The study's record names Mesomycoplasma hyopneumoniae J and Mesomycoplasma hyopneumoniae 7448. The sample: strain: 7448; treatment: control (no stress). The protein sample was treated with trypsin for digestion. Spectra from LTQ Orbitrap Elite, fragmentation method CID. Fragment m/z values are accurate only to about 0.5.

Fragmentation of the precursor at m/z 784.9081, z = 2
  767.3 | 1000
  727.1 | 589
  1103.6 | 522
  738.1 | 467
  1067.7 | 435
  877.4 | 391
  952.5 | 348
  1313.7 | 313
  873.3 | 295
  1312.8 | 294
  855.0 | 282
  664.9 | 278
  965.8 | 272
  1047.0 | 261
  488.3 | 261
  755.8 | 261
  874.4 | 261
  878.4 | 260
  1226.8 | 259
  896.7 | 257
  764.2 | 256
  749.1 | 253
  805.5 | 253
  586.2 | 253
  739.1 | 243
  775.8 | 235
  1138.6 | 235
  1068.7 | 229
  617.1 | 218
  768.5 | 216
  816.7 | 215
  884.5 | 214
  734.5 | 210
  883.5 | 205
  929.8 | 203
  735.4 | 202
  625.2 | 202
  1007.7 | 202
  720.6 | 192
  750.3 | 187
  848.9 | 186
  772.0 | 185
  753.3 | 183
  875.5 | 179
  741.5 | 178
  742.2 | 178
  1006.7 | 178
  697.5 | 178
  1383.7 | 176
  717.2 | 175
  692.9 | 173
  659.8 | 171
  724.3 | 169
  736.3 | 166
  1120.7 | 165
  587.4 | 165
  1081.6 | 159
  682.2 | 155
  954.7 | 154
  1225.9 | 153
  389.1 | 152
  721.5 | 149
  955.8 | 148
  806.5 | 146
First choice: NAASSADFAFVVIEK (prob. 0.99)
Modified residues: none
Molecular formula: C71H109N17O23
Precursor error: +8.6 ppm
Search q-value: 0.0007
Protein's organism: Mesomycoplasma hyopneumoniae
Order not shown by the fragments: N1-A2, F10-V11, I13-K15
Fragment assignments: y3 = 389.1, y4 = 488.3, b7 = 617.1, y6 = 734.5, b8 = 764.2, p-H2O^2 = 775.8, y7 = 805.5, y7 M+1 = 806.5, y8 = 952.5, y9 = 1067.7, y9 M+1 = 1068.7, b11 = 1081.6, y10 = 1138.6, y11 = 1225.9, y12 = 1312.8, y13 = 1383.7